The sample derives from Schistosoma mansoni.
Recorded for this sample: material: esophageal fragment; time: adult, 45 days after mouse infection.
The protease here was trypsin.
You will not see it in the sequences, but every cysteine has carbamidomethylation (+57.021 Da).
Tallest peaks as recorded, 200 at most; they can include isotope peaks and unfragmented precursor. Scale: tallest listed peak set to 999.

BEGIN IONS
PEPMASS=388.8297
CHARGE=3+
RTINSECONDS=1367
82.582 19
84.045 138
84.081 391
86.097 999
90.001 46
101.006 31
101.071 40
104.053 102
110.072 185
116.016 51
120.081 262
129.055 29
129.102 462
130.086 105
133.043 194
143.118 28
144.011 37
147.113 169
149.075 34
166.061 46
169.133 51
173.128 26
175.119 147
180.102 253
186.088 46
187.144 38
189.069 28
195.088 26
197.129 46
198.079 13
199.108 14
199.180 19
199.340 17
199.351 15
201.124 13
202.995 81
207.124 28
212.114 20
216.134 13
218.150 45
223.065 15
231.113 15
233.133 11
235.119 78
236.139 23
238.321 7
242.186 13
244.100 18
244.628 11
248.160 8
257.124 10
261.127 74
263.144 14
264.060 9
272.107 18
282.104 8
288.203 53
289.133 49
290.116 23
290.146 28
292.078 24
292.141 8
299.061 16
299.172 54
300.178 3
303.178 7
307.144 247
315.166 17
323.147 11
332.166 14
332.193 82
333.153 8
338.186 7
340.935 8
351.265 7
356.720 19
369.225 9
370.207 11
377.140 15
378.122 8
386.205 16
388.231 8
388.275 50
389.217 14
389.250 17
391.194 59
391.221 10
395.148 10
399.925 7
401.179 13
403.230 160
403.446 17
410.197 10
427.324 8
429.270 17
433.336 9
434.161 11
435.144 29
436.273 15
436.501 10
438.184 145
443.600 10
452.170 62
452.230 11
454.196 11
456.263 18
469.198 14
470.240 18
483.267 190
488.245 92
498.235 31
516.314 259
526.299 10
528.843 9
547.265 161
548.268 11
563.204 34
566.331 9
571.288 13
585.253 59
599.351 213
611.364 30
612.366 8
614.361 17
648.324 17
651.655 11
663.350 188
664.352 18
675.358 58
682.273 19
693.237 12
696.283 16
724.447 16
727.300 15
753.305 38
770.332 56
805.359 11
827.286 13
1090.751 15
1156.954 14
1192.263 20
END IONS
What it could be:
1. CPHGQFMCK (high, 99%)
PTMs: only the fixed ones; Formula: C48H73N15O13S3; Calculated mass: 1163.4674 Da; Error: -0.1 ppm; Backbone bonds with an ion: 7 of 8; Observed mass: 1163.467 Da; Order not fixed by the main ion series: C1-P2
Annotation:
y1-H2O	129.102
imm K-NH3	84.081
imm F	120.081
y2	307.144
a1	133.043
imm H	110.072
y1	147.113
y3	438.184
imm Q-NH3	84.045
y1-NH3	130.086
imm M	104.053
b4	452.170
y4	585.253
y6	770.332
y2-H2O	289.133
imm Q	101.071
y6-NH3	753.305
b5-NH3	563.204
y2-NH3	290.116
y5-NH3	696.283
b3-H2O	377.140
b6	727.300
b3++	198.079
y7++	454.196
b4-H2O	434.161
HGQ internal	323.147
b3	395.148
PHG internal	292.141
b5-NH3++	282.104
GQF internal	333.153